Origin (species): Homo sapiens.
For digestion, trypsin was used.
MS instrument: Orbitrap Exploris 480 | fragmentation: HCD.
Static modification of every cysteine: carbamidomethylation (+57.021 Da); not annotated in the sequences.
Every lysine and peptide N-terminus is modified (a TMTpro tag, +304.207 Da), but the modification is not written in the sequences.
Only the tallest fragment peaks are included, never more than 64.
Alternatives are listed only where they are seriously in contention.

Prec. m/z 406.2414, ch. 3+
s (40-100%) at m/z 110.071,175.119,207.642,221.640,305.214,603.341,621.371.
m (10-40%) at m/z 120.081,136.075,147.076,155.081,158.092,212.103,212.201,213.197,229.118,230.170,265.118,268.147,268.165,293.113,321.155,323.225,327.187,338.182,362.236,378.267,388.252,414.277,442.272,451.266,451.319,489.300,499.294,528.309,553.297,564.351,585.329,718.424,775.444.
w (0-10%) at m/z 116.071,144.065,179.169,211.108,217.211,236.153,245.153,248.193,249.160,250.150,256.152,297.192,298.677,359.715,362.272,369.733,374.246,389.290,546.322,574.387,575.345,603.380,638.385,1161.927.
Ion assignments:
* 175.12 = y1
* 338.18 = y2
* 451.27 = y3
* 564.35 = y4
* 621.37 = y5
* 718.42 = y6
* 359.72 = y6²⁺
* 775.44 = y7
* 442.27 = b1
* 221.64 = b1²⁺
* 499.29 = b2
* 250.15 = b2²⁺
* 298.68 = b3²⁺
* 327.19 = b4²⁺
* 158.09 = y1-NH3
* 321.16 = y2-NH3
* 414.28 = a1
* 155.08 = GP internal
* 212.10 = GPG internal
* 268.17 = PGL internal
* 110.07 = imm H
* 136.08 = imm Y
* 305.21 = tag ion
Proposed sequence: HGPGLIYR
Probability correct: 99%
Formula: C50[13C]7H90N14[15N]2O13; Error: -2.1 ppm; Backbone bonds with an ion: 7 of 7; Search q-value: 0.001; Protein: Alpha-2-HS-glycoprotein (AHSG, P02765); Protein positions: 21-28; Neutral mass: 1215.702 Da; Specificity: one end was not made by the enzyme; Order taken from the database: none